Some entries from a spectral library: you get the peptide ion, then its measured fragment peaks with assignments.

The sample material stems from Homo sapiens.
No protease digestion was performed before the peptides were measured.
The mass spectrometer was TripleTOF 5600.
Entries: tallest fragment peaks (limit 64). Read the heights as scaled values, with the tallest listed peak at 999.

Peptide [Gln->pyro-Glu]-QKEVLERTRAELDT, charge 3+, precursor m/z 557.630
102.0560	16	y1-H2O+
120.0640	63	y1+
129.1010	80	?
217.0750	18	?
217.0850	17	y2-H2O+
222.1210	52	b2-H2O+
235.0930	21	y2+
240.1340	78	b2+
351.1570	22	?
351.1690	30	b3-H2O+
369.1660	27	?
369.1800	52	b3+
431.1810	32	?
468.2350	19	b4+
517.9340	32	?
517.9640	17	?
526.2670	17	?
592.3430	17	?
656.8420	26	?
704.9070	19	?
716.8630	17	?
776.4510	27	?
786.4070	31	?
786.4280	43	?
839.4340	19	?
899.5000	19	?
899.5270	16	?
1067.5710	17	?
1084.5820	31	?
1084.6071	22	?
1090.5310	18	y9+
1183.6310	36	?
1201.6420	18	?
1203.6270	63	y10+
1203.6560	42	?
1277.7250	24	?
1295.6830	24	?
1295.7159	27	a11+
1302.6870	47	y11+
1302.7250	57	?
1302.7550	22	?
1306.6801	18	b11-NH3+
1312.7070	73	?
1312.7570	26	?
1323.6780	56	?
1323.7100	52	b11+
1323.7430	35	?
1323.7610	19	?
1330.7321	35	?
1408.7620	18	?
1413.7290	41	y12-H2O+
1413.7629	18	?
1431.6810	17	?
1431.7190	134	?
1431.7550	121	y12+
1436.7610	30	?
1436.7930	54	b12+
1534.7760	22	b13-NH3+
1551.7960	327	b13+
1551.8300	296	?
1608.8621	31	?
1652.8250	50	?
1652.8719	93	?
1670.8940	999	?
Assignment confidence: confident